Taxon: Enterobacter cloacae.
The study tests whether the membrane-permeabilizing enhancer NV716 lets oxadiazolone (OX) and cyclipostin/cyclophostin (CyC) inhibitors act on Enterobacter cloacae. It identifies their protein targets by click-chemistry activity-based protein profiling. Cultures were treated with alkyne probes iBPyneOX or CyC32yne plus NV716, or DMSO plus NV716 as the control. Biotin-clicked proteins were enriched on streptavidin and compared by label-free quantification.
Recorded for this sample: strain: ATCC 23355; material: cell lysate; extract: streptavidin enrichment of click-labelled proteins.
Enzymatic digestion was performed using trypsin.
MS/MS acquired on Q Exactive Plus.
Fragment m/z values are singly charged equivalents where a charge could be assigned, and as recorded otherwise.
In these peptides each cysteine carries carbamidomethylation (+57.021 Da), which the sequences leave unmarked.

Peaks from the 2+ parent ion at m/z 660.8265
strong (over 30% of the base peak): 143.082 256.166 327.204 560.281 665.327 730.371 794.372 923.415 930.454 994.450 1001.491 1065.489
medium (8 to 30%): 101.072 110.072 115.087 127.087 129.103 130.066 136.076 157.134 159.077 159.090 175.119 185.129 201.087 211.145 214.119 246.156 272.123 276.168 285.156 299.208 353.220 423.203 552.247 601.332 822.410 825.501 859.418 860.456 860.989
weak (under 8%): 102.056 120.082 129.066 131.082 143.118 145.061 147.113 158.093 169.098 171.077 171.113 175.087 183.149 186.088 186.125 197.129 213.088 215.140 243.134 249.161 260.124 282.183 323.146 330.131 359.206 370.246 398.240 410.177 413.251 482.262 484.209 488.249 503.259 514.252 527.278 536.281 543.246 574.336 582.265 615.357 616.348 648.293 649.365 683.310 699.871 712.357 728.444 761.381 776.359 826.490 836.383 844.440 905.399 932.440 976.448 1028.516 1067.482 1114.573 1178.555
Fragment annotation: 102.056 imm. E, 115.087 a2, 143.082 b2, 157.134 int AL-CO, 158.093 y1-NH3, 175.119 y1, 185.129 int AL, 201.087 int AE, 215.140 int EL-CO, 243.134 int EL, 256.166 b3, 272.123 int AAE, 276.168 y2, 299.208 a4, 327.204 b4, 330.131 int AEE, 359.206 y3-CH4SO, 370.246 a5, 398.240 b5, 423.203 y3, 488.249 y4-CH4SO, 527.278 b6, 552.247 y4, 601.332 y5-CH4SO, 665.327 y5, 730.371 y6-CH4SO, 776.359 y6-H2O, 794.372 y6, 859.418 y7-CH4SO, 905.399 y7-H2O, 923.415 y7, 930.454 y8-CH4SO, 976.448 y8-H2O, 994.450 y8, 1001.491 y9-CH4SO, 1065.489 y9, 1114.573 y10-CH4SO
Peptide candidates:
#1 AALAAEELEM(+15.99)TR [secure, 99%]
Mods: oxidation on M10 | Explained intensity: 64% | Bonds covered: 10 of 11 | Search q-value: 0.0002 | Protein: Aldo/keto reductase family oxidoreductase (HWQ14_17815, A0A7H8UHI7) | Position in protein: 271-282 | Precursor neutral mass: 1319.638 Da